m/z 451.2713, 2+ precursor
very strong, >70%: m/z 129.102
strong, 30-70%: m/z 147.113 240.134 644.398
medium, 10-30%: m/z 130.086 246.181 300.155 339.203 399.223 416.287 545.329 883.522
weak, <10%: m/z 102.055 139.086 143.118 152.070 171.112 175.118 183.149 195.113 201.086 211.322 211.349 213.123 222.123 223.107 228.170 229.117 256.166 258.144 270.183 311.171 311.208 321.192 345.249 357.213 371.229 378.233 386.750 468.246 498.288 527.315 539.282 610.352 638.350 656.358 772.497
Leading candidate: EKVEAVVK (prob. 0.99)
Modified residues: none
Monoisotopic mass: 900.5280 Da
Mass error: +0.0 ppm
Bonds covered: 7 of 7
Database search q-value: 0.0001
Source protein: 4-hydroxy-3-methylbut-2-en-1-yl diphosphate synthase (flavodoxin) (ispG, P54482)
Protein positions: 116-123
Neutral mass: 900.528 Da
Matched peaks:
102.06	a1
129.10	y1-H2O
130.09	y1-NH3
143.12	int. AV-CO
147.11	y1
171.11	int. AV
201.09	int. EA
228.17	y2-H2O
229.12	int. VE
240.13	b2-H2O
246.18	y2
258.14	b2
270.18	int. AVV
300.16	int. VEA
339.20	b3-H2O
345.25	y3
357.21	b3
378.23	y7-NH3^2
386.75	y7^2
399.22	int. VEAV
416.29	y4
468.25	b4-H2O
527.32	y5-H2O
539.28	b5-H2O
545.33	y5
638.35	b6-H2O
644.40	y6
656.36	b6
772.50	y7

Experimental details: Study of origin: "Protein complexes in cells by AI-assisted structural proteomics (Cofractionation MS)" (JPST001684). Biological source: Bacillus subtilis subsp. subtilis str. 168. Conditions of this sample: strain: 168. The protein sample was treated with trypsin for digestion. The instrument was Q Exactive.